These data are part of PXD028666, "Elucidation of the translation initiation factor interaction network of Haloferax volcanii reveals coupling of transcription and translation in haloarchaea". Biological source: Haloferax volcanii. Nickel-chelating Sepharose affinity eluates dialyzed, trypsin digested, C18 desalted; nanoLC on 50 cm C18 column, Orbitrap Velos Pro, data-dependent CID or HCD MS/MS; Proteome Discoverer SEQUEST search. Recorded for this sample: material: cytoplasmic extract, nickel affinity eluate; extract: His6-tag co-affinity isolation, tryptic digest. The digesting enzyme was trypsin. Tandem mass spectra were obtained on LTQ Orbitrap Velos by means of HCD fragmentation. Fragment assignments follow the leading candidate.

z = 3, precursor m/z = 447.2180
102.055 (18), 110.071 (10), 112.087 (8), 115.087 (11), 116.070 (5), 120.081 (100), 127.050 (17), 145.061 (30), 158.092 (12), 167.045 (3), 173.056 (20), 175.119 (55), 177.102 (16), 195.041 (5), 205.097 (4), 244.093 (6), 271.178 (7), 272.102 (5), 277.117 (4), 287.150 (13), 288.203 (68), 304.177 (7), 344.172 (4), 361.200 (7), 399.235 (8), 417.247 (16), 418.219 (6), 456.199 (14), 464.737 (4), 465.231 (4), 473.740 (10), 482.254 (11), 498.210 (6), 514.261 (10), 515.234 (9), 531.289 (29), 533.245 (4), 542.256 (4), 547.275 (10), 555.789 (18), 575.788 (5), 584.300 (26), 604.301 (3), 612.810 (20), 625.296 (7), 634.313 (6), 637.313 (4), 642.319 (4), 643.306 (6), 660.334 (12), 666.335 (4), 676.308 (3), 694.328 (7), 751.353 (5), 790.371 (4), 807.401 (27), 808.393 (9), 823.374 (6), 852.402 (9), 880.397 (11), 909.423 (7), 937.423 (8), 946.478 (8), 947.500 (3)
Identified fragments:
mz,ion
175.119,y1+
288.203,y2+
417.247,y3+
531.289,y4+
660.334,y5+
807.401,y6+
482.254,y7++
555.789,y8++
584.300,y9++
612.810,y10++
173.056,b2+
533.245,b5+
158.092,y1-NH3+
271.178,y2-NH3+
399.235,y3-H2O+
514.261,y4-NH3+
642.319,y5-H2O+
643.306,y5-NH3+
790.371,y6-NH3+
946.478,y7-NH3+
473.740,y7-NH3++
547.275,y8-NH3++
575.788,y9-NH3++
604.301,y10-NH3++
515.234,b5-H2O+
145.061,a2+
177.102,GF-CO internal
205.097,GF internal
244.093,EN internal
277.117,FE internal
304.177,FR internal
361.200,GFR internal
418.219,GGFR internal
102.055,Imm-E
112.087,Imm-R-NH3
120.081,Imm-F
Proposed sequence: DGGFRFENEIR
How sure: very strong
Modified residues: none | Molecular formula: C58H86N18O19 | Calculated monoisotopic mass: 1338.6317 Da | Error: +0.4 ppm | Explained intensity: 76% | Bonds covered: 10 of 10 | Cleavage: one end was not made by the enzyme